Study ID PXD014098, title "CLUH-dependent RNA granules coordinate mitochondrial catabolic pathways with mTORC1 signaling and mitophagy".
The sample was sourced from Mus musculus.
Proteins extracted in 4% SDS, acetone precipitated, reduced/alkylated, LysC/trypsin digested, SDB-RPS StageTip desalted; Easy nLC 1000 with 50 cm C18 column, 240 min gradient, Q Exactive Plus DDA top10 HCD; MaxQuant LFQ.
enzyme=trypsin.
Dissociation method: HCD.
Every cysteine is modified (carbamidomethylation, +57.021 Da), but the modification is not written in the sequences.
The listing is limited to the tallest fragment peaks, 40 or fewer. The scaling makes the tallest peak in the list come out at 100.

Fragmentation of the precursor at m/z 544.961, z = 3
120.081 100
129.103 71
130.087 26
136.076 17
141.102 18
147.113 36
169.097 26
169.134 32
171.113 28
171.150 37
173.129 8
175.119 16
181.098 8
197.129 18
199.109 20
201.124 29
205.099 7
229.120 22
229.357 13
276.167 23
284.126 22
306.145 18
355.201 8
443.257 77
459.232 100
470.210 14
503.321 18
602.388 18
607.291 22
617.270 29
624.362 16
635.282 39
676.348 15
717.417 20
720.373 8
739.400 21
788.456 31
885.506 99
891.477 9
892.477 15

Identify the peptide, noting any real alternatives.
PTMTGFLPADVKLDK
Match confidence: 99%
Runners-up: none

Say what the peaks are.
120.081 imm(F)
129.103 y1-H2O+
130.087 y1-NH3+
141.102 PA-CO internal
147.113 y1+
169.097 PA internal
171.113 a2+
181.098 b2-H2O+
199.109 b2+
201.124 LD-CO internal
205.099 GF internal
229.120 LD internal
284.126 PAD internal
306.145 TGF internal
443.257 y8++
470.210 b5-H2O+
503.321 y4+
602.388 y5+
607.291 a6+
635.282 b6+
717.417 y6+
788.456 y7+
885.506 y8+

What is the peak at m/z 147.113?
Peak at m/z 147.113, assigned y1+: the last residue (K), charge 1+.

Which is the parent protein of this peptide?
Carboxylesterase 1F (Ces1f, Q91WU0), residues 359 to 373.